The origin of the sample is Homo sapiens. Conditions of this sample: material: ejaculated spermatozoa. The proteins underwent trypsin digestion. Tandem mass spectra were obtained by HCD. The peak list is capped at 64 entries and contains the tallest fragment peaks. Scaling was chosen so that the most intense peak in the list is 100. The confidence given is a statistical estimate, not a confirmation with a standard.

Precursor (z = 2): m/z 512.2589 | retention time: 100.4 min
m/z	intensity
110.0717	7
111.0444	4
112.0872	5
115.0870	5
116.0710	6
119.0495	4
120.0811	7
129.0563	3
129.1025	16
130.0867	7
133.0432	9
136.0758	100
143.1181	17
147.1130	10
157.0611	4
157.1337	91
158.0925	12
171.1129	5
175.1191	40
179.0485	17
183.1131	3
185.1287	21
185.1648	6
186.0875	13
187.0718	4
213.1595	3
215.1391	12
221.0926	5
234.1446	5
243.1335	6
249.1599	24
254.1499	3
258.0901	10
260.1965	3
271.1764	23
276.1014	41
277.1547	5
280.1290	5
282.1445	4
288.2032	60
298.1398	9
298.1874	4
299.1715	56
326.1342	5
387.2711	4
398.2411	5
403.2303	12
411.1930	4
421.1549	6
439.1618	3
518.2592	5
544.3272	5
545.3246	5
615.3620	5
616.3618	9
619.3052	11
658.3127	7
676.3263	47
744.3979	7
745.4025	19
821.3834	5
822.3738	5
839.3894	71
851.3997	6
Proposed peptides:
* AIYGTDDLR	firm
Formula: C44H70N12O16; Mass error: -0.0 ppm; Matched intensity: 59%; Bonds covered: 7 of 8; Taxon: Homo sapiens; Precursor neutral mass: 1022.503 Da
Labelled peaks: 175.1191 (y1), 288.2032 (y2), 403.2303 (y3), 518.2592 (y4), 619.3052 (y5), 676.3263 (y6), 839.3894 (y7), 185.1287 (b2), 158.0925 (y1-NH3), 271.1764 (y2-NH3), 658.3127 (y6-H2O), 821.3834 (y7-H2O), 411.1930 (y7-H2O++), 157.1337 (a2), 221.0926 (int(YG)), 249.1599 (int(IY-CO)), 277.1547 (int(IY)), 112.0872 (imm R-NH3), 136.0758 (imm Y)